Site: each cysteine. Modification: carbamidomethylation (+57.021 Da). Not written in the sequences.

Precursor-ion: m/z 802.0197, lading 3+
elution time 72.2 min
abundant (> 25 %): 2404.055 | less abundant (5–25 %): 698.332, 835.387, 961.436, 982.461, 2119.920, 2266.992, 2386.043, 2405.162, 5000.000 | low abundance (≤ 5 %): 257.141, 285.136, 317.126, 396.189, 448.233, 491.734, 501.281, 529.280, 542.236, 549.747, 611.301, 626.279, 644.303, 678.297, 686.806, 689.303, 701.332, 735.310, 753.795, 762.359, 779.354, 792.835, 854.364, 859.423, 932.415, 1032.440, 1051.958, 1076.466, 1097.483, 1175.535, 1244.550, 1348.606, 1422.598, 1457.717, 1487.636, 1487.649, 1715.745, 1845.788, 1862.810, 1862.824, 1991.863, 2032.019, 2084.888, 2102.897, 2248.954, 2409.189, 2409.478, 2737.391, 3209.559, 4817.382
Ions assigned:
  448.233 y(3)
  611.301 y(4)
  698.332 y(5)
  835.387 y(6)
  982.461 y(7)
  491.734 y(7)++
  1097.483 y(8)
  1244.550 y(9)
  686.806 y(10)++
  1487.636 y(11)
  1715.745 y(13)
  1862.810 y(14)
  1991.863 y(15)
  2119.920 y(16)
  2266.992 y(17)
  285.136 b(2)
  542.236 b(4)
  689.303 b(5)
  1032.440 b(8)
  1422.598 b(11)
  678.297 y(10)-NH3++
  735.310 y(11)-H2O++
  1845.788 y(14)-NH3
  2102.897 y(16)-NH3
  1051.958 y(16)-NH3++
  2248.954 y(17)-H2O
  257.141 a(2)
  2404.055 prec
Proposed peptide: HFQEFVEDQFDFHSYCLR, 0.65 / HFQEFIDDQFDFHSYCLR, 0.25
Precursor neutral mass: 2403.037 Da
Likely interfering peptide: MGQIVDPYSYFER [z=2] - b(3) 317.126, b(5) 529.280, b(6) 644.303, y(7) 961.436, y(8) 1076.466, y(9) 1175.535

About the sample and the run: Origin (species): Adineta vaga. Proteins were subjected to digestion with trypsin. Source instrument: timsTOF Pro.